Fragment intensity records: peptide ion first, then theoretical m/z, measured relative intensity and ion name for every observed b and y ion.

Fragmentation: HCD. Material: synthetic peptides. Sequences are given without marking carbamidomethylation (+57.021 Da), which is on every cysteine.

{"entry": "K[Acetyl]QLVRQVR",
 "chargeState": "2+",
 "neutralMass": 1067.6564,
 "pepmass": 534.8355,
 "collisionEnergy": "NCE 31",
 "masses": [175.119, 274.187, 299.171, 385.753, 398.245, 402.246, 412.255, 447.780, 449.783, 511.324, 657.415, 667.425, 770.500, 795.484, 894.552],
 "heights": [100.0, 9.0, 67.0, 10.0, 15.0, 22.0, 30.0, 8.0, 8.0, 10.0, 3.0, 15.0, 6.0, 17.0, 52.0],
 "label": ["y1", "y2", "b2", "y6²⁺", "b6²⁺", "y3", "b3", "b7²⁺", "y7²⁺", "b4", "y5", "b5", "y6", "b6", "b7"]}

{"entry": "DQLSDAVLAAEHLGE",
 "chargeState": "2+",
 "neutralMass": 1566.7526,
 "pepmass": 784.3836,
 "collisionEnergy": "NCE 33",
 "masses": [148.060, 244.093, 357.177, 444.209, 455.225, 559.236, 584.267, 630.273, 655.305, 726.342, 729.341, 839.426, 938.494, 1009.531, 1124.558, 1211.590, 1324.674],
 "heights": [7.0, 100.0, 12.0, 5.0, 28.0, 4.0, 11.0, 10.0, 17.0, 24.0, 6.0, 27.0, 13.0, 10.0, 11.0, 22.0, 9.0],
 "label": ["y1", "b2", "b3", "b4", "y4", "b5", "y5", "b6", "y6", "y7", "b7", "y8", "y9", "y10", "y11", "y12", "y13"]}

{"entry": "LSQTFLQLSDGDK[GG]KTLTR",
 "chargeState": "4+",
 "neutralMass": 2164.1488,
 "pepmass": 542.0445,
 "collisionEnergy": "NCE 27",
 "masses": [201.123, 329.182, 412.218, 430.230, 430.769, 449.912, 488.283, 492.599, 516.793, 530.293, 559.293, 574.307, 577.298, 579.316, 617.823, 674.365, 690.382, 738.394, 794.936, 818.441, 860.531, 868.471, 918.994, 1234.639],
 "heights": [10.0, 2.0, 8.0, 8.0, 3.0, 6.0, 1.0, 2.0, 19.0, 2.0, 22.0, 24.0, 20.0, 1.0, 99.0, 100.0, 9.0, 32.0, 9.0, 11.0, 4.0, 7.0, 7.0, 2.0],
 "label": ["b2", "b3", "y10³⁺", "b4", "y6²⁺", "y11³⁺", "y7²⁺", "y12³⁺", "y8²⁺", "y13³⁺", "b14³⁺", "y9²⁺", "b5", "y14³⁺", "y10²⁺", "y11²⁺", "b6", "y12²⁺", "y13²⁺", "b7", "y6", "y14²⁺", "y15²⁺", "y10"]}

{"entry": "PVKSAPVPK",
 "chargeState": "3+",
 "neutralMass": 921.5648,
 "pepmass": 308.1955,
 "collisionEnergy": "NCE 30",
 "masses": [147.113, 197.128, 220.647, 242.150, 244.166, 290.676, 325.223, 343.234, 363.729, 413.263, 440.287, 483.293, 598.356],
 "heights": [19.0, 15.0, 16.0, 4.0, 100.0, 10.0, 5.0, 8.0, 2.0, 1.0, 6.0, 8.0, 5.0],
 "label": ["y1", "b2", "y4²⁺", "b5²⁺", "y2", "b6²⁺", "b3", "y3", "y7²⁺", "y8²⁺", "y4", "b5", "y6"]}

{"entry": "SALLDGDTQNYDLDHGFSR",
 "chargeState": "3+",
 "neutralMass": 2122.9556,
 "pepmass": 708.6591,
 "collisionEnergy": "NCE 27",
 "masses": [159.076, 175.119, 262.151, 272.160, 385.245, 409.219, 466.241, 500.271, 555.254, 603.300, 612.276, 676.305, 718.327, 726.829, 784.342, 812.853, 831.411, 870.366, 926.908, 946.438, 975.429, 983.451, 1109.501, 1223.544, 1351.603],
 "heights": [17.0, 2.0, 3.0, 54.0, 6.0, 1.0, 8.0, 3.0, 1.0, 11.0, 6.0, 4.0, 8.0, 18.0, 7.0, 43.0, 6.0, 100.0, 54.0, 8.0, 2.0, 10.0, 5.0, 6.0, 1.0],
 "label": ["b2", "y1", "y2", "b3", "b4", "y3", "y4", "b5", "y9²⁺", "y5", "y10²⁺", "y11²⁺", "y6", "y12²⁺", "y13²⁺", "y14²⁺", "y7", "y15²⁺", "y16²⁺", "y8", "b18²⁺", "y17²⁺", "y9", "y10", "y11"]}

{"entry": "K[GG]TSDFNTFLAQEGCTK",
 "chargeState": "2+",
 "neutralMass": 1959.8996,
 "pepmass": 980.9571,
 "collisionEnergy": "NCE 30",
 "masses": [147.113, 248.160, 344.193, 408.191, 431.225, 465.213, 528.243, 546.252, 594.255, 693.320, 722.314, 793.351, 807.363, 906.435, 908.411, 1053.503, 1055.479, 1154.551, 1168.563, 1239.600, 1268.594, 1415.662, 1496.702, 1530.689, 1617.721, 1718.769],
 "heights": [8.0, 15.0, 31.0, 13.0, 15.0, 58.0, 10.0, 18.0, 54.0, 25.0, 46.0, 100.0, 17.0, 67.0, 11.0, 54.0, 14.0, 43.0, 12.0, 8.0, 44.0, 28.0, 4.0, 14.0, 38.0, 13.0],
 "label": ["y1", "y2", "b2", "y3", "b3", "y4", "b8²⁺", "b4", "y5", "b5", "y6", "y7", "b6", "y8", "b7", "y9", "b8", "y10", "b9", "b10", "y11", "y12", "b12", "y13", "y14", "y15"]}

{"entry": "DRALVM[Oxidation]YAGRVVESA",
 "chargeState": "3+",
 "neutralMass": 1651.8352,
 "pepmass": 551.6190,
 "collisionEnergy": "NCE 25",
 "masses": [177.087, 278.166, 306.130, 351.684, 394.717, 433.215, 456.257, 468.734, 476.248, 549.766, 555.325, 575.295, 624.830, 660.367, 674.364, 702.360, 717.389, 738.885, 782.401, 788.426, 865.424, 951.489],
 "heights": [39.0, 3.0, 5.0, 31.0, 1.0, 11.0, 7.0, 6.0, 1.0, 3.0, 28.0, 4.0, 11.0, 6.0, 41.0, 21.0, 31.0, 100.0, 33.0, 14.0, 8.0, 12.0],
 "label": ["y2", "b5²⁺", "y3", "b6²⁺", "y8²⁺", "b7²⁺", "b4", "b8²⁺", "y9²⁺", "y10²⁺", "b5", "b10²⁺", "b11²⁺", "y6", "b12²⁺", "b6", "y7", "b13²⁺", "b14²⁺", "y8", "b7", "y9"]}

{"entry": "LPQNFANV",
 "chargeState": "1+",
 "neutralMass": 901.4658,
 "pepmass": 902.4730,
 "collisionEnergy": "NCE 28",
 "masses": [211.144, 232.129, 303.166, 339.203, 453.246, 564.278, 600.314, 671.351, 692.336, 785.394, 789.389],
 "heights": [19.0, 9.0, 7.0, 27.0, 82.0, 15.0, 100.0, 83.0, 17.0, 58.0, 93.0],
 "label": ["b2", "y2", "y3", "b3", "b4", "y5", "b5", "b6", "y6", "b7", "y7"]}

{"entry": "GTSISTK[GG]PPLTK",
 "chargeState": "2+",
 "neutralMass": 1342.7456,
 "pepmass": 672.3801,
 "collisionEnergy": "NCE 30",
 "masses": [147.113, 159.076, 246.108, 248.160, 359.193, 361.245, 399.248, 446.225, 449.771, 458.297, 493.287, 549.830, 555.350, 593.346, 643.869, 789.410, 797.488, 898.536, 985.568, 1096.600, 1098.652, 1185.684],
 "heights": [3.0, 4.0, 5.0, 7.0, 3.0, 1.0, 2.0, 2.0, 4.0, 6.0, 8.0, 4.0, 100.0, 3.0, 1.0, 7.0, 16.0, 18.0, 64.0, 2.0, 6.0, 5.0],
 "label": ["y1", "b2", "b3", "y2", "b4", "y3", "y6²⁺", "b5", "y7²⁺", "y4", "y8²⁺", "y9²⁺", "y5", "y10²⁺", "y11²⁺", "b7", "y6", "y7", "y8", "b10", "y9", "y10"]}

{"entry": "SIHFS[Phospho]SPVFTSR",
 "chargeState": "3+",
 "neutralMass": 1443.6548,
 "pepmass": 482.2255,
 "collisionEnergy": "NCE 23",
 "masses": [175.119, 201.123, 255.637, 262.151, 353.698, 363.199, 397.214, 418.671, 468.205, 510.267, 609.336, 652.249, 706.388, 739.281, 836.334, 935.402],
 "heights": [2.0, 8.0, 15.0, 5.0, 18.0, 23.0, 3.0, 19.0, 2.0, 100.0, 9.0, 1.0, 5.0, 33.0, 1.0, 16.0],
 "label": ["y1", "b2", "y4²⁺", "y2", "y6²⁺", "y3", "y7²⁺", "b7²⁺", "b8²⁺", "y4", "y5", "b5", "y6", "b6", "b7", "b8"]}

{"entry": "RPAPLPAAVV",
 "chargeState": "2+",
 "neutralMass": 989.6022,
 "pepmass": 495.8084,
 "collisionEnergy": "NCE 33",
 "masses": [118.086, 217.155, 254.161, 268.171, 316.698, 325.198, 352.216, 387.735, 456.282, 535.335, 703.425, 774.462, 873.531],
 "heights": [7.0, 13.0, 2.0, 2.0, 30.0, 1.0, 17.0, 6.0, 1.0, 39.0, 43.0, 100.0, 11.0],
 "label": ["y1", "y2", "b2", "b5²⁺", "b6²⁺", "b3", "b7²⁺", "b8²⁺", "y5", "b5", "b7", "b8", "b9"]}